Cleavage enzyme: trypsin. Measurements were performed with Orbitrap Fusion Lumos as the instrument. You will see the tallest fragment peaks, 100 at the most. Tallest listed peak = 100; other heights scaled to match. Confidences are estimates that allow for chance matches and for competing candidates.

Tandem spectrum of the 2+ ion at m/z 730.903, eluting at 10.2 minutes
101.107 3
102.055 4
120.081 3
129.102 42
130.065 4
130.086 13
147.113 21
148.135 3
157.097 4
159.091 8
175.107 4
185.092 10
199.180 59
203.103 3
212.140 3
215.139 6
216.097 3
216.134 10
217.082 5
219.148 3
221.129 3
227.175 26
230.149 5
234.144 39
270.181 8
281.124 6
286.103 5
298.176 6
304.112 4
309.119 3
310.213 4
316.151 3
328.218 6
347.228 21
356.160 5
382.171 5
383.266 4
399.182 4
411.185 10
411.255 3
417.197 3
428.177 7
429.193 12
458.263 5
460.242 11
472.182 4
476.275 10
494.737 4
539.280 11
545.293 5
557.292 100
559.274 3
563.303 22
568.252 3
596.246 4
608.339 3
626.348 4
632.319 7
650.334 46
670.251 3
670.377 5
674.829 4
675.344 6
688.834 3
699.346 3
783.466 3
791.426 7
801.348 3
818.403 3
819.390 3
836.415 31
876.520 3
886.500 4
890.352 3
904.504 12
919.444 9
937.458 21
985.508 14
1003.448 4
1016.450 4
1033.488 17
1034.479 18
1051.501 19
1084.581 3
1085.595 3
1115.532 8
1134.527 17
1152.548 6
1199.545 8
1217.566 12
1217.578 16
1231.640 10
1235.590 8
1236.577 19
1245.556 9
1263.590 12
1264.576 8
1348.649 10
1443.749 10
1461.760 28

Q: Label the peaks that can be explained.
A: {"y(1)": 147.113, "y(4)": 460.242, "y(5)": 557.292, "y(6)": 670.377, "y(7)": 783.466, "y(9)": 985.508, "y(10)": 1084.581, "y(11)": 1231.640, "b(2)": 230.149, "b(7)": 791.426, "b(8)": 904.504, "y(1)-H2O": 129.102, "y(1)-NH3": 130.086, "y(5)-H2O": 539.280, "b(2)-H2O": 212.140, "b(8)-H2O": 886.500, "a(1)": 101.107, "a(8)": 876.520, "internal SDL": 316.151, "internal PPTD": 411.185, "imm(F)": 120.081}

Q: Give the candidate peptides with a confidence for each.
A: KTFVSDLLPPTDK, probability 0.99

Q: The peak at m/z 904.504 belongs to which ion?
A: The ion at m/z 904.504 is b(8), corresponding to the first 8 residues (KTFVSDLL), charge 1+.